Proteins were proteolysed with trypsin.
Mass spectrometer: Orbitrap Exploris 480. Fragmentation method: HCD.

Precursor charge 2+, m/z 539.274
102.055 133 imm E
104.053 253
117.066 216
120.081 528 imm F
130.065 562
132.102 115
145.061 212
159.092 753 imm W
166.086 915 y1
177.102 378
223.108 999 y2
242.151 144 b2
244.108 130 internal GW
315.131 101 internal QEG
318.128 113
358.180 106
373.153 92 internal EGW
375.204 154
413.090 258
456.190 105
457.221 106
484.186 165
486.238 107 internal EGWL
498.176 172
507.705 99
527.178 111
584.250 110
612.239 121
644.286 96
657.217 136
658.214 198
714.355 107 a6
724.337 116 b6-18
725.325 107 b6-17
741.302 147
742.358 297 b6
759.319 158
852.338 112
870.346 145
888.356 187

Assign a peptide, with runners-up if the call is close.
IQQEGWLGF
Match confidence: 98%
Could also be: nothing close

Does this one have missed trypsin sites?
No, none.

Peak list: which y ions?
y1 and y2.

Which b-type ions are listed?
b2 and b6.

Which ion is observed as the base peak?
m/z 223.108 is y2: the last 2 residues (GF), charge 1+.